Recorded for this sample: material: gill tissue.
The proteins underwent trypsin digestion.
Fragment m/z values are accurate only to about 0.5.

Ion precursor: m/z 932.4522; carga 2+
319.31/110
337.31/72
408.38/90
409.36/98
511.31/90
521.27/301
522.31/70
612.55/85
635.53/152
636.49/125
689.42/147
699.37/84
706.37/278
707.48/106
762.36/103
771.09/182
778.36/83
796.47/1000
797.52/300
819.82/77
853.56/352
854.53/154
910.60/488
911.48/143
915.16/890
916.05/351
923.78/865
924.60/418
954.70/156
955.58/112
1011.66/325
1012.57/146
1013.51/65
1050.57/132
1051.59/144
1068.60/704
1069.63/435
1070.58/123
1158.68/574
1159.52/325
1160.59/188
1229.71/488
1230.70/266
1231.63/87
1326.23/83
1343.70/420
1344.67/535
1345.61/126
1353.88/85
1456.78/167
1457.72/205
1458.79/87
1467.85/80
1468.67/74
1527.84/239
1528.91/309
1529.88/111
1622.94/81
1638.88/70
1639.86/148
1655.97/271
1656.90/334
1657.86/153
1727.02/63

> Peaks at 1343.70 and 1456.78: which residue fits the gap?
It works out to 113.08, which fits leucine or isoleucine (L/I) (residue mass 113.08).

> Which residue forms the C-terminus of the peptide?
K (lysine).

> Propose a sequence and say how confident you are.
{"HAQALNAFTNPSTNSYK": "near certain, 99%"}

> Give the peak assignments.
511.31,y4
612.55,y5
699.37,y6
796.47,y7
910.60,y8
1011.66,y9
1158.68,y10
1229.71,y11
1343.70,y12
1456.78,y13
1527.84,y14
1655.97,y15
1727.02,y16
337.31,b3
408.38,b4
521.27,b5
635.53,b6
706.37,b7
853.56,b8
954.70,b9
1068.60,b10
1353.88,b13
1467.85,b14
1638.88,y15-17
319.31,b3-18
689.42,b7-17
1050.57,b10-18
1051.59,b10-17
923.78,parent-18^2
522.31,b5 13C
707.48,b7 13C
797.52,y7 13C
854.53,b8 13C
911.48,y8 13C
955.58,b9 13C
1012.57,y9 13C
1069.63,b10 13C
1159.52,y10 13C
1230.70,y11 13C
1468.67,b14 13C
1656.90,y15 13C

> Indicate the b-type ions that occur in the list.
b3, b4, b5, b6, b7, b8, b9, b10, b13 and b14.

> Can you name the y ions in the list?
y4, y5, y6, y7, y8, y9, y10, y11, y12, y13, y14, y15 and y16.

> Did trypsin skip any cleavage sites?
The peptide contains none.

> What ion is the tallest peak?
For m/z 796.47, the assignment is y7: the last 7 residues (PSTNSYK), charge 1+.